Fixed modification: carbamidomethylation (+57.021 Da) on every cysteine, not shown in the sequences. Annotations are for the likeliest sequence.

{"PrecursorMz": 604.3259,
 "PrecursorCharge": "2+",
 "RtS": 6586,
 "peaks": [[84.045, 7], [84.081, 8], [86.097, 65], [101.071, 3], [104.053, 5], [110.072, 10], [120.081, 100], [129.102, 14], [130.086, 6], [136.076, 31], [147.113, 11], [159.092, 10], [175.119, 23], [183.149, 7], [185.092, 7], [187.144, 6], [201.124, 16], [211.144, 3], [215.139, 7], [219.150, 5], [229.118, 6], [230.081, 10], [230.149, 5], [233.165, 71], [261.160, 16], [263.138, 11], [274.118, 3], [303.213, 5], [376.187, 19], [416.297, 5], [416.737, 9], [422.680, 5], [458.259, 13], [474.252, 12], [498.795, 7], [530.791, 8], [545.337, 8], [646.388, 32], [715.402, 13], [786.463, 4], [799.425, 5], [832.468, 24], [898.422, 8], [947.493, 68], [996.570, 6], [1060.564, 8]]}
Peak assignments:
175.119,y1
303.213,y2
416.297,y3
545.337,y4
646.388,y5
832.468,y6
416.737,y6++
947.493,y7
474.252,y7++
530.791,y8++
261.160,b2
376.187,b3
233.165,a2
201.124,internal LD-CO
229.118,internal LD
84.045,imm(E-H2O)
84.081,imm(K-NH3)
86.097,imm(L/I)
120.081,imm(F)
159.092,imm(W)
Candidate: FLDWTELKR (firm, 99%)
Modified residues: none | Precursor mass error: -2.0 ppm | Bond coverage: 8 of 8 | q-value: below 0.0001 | Species: Homo sapiens | Order not fixed by the main ion series: none

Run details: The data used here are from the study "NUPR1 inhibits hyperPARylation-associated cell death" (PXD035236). Species sampled: Homo sapiens. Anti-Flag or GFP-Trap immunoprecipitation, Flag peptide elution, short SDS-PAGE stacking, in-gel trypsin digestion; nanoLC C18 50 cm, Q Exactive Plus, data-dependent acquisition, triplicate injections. Recorded for this sample: strain: MiaPaCa-2; material: cell lysate immunoprecipitate; genotype: Flag-NUPR1 overexpression; treatment: glucose starvation; time: 24 h; extract: anti-Flag immunoprecipitation. Enzyme used for proteolysis: trypsin. Acquisition details: instrument Q Exactive Plus, fragmentation HCD.